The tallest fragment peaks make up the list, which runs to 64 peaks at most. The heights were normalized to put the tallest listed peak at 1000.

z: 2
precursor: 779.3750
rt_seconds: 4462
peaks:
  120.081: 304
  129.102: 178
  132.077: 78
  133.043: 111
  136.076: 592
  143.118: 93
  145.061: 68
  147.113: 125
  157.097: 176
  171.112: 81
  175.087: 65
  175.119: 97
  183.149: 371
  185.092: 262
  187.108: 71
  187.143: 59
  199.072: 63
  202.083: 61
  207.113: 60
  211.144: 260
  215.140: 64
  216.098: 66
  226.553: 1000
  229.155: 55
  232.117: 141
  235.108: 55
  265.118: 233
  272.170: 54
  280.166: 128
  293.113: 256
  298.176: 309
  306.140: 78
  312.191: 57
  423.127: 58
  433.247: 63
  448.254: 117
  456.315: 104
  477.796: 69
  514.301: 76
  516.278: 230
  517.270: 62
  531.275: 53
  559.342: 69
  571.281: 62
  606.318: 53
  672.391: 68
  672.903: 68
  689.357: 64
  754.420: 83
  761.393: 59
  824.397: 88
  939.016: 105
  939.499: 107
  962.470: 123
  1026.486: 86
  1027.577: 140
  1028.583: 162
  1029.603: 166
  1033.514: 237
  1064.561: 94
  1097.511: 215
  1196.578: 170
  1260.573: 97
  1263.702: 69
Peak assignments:
120.081 → immonium F
129.102 → y1-H2O
136.076 → immonium Y
147.113 → y1
157.097 → a2
185.092 → b2
216.098 → int GTG
280.166 → b3-H2O
298.176 → b3
448.254 → y4
606.318 → y6
689.357 → y7-CH4SO
824.397 → y8
962.470 → y9-CH4SO
1033.514 → y10-CH4SO
1097.511 → y10
1196.578 → y11-CH4SO
1260.573 → y11
Match: SPLYAW[Oxidation]AM[Oxidation]GTGPFK - 0.75

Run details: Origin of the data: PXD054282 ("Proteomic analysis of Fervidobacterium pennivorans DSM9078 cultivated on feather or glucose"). The sample analysed here came from Fervidobacterium pennivorans DSM 9078. Recorded for this sample: strain: DSM 9078; genome: CP003260. Protein digestion was performed with trypsin. MS/MS acquired on Orbitrap Exploris 480.